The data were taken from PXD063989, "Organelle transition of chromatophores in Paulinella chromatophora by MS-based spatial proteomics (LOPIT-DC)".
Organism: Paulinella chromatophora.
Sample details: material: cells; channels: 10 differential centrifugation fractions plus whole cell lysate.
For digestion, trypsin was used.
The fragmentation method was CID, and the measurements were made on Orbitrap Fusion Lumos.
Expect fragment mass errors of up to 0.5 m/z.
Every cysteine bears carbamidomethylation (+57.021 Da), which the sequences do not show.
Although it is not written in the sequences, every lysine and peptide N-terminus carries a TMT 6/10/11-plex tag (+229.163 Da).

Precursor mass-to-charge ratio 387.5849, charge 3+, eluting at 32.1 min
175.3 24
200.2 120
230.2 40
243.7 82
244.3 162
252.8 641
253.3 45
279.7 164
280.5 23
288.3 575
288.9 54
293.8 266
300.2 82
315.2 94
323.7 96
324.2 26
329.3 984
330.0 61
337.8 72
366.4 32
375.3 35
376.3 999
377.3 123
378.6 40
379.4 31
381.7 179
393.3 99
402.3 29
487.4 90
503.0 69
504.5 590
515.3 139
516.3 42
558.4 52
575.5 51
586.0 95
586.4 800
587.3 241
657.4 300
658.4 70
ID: ATLAAQK, 0.98
Modified residues: only the fixed ones
Elemental formula: C46[13C]8H95N11[15N]2O14
Theoretical neutral mass: 1159.7331 Da
Intensity explained: 82%
Backbone bonds with an ion: 5 of 6
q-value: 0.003
From protein: Large ribosomal subunit protein bL32c (rpl32, B1X5P5)
Protein positions: 24-30
Labelled peaks: y2^2 (252.8) | y3^2 (288.3) | b4^2 (293.8) | y4^2 (323.7) | b5^2 (329.3) | y1 (376.3) | y1 iso1 (377.3) | precursor-18^3 (381.7) | b6^2 (393.3) | b2 (402.3) | a3 (487.4) | y2 (504.5) | b3 (515.3) | b3 iso1 (516.3) | y3 (575.5) | b4 (586.4) | b4 iso1 (587.3) | b5 (657.4) | b5 iso1 (658.4)